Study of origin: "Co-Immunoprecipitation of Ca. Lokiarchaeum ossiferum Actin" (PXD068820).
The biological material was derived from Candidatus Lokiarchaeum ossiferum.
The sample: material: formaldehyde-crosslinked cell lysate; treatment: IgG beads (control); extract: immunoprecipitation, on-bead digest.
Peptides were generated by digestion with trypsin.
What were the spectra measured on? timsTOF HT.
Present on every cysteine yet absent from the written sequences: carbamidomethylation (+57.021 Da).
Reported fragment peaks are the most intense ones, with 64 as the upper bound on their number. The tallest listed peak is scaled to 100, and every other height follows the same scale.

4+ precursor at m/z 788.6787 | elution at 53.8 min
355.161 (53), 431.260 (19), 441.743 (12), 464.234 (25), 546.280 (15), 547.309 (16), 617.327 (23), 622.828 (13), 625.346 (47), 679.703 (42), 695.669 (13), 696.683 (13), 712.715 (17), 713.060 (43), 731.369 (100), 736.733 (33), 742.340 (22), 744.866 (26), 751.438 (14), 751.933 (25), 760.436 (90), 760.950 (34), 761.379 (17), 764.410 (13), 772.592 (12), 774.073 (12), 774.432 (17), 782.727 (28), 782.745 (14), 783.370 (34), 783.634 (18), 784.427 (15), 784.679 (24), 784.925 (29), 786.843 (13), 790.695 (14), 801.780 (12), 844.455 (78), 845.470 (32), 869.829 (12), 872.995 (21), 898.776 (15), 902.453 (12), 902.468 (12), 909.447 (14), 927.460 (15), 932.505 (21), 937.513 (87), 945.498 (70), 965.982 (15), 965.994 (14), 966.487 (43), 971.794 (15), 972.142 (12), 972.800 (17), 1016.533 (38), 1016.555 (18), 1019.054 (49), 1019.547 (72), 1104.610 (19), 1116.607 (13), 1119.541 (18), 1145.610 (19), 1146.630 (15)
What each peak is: {"int PQE": 355.161, "y5": 431.260, "y6": 546.280, "y7": 617.327, "b18^3": 625.346, "b19^3": 679.703, "b20^3": 712.715, "y8": 731.369, "b15-18^2": 751.438, "b15-17^2": 751.933, "b15^2": 760.436, "parent-17^4": 784.427, "parent-17^4 iso1": 784.679, "parent-17^4 iso2": 784.925, "y9": 844.455, "b17^2": 872.995, "b18^2": 937.513, "y10": 945.498, "y11": 1016.533, "b19^2": 1019.054, "b19^2 iso1": 1019.547, "b22-18^2": 1145.610}
Hits:
1) KLPGFPIVLHGSSSVPQEYVATINAN(+0.98)GGGLK 85%
Mods: deamidation on N26 | Elemental formula: C143H227N37O43 | Precursor error: +4.5 ppm | Explained intensity: 55% | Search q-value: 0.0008 | Organism: Candidatus Lokiarchaeum | Observed mass: 3150.686 Da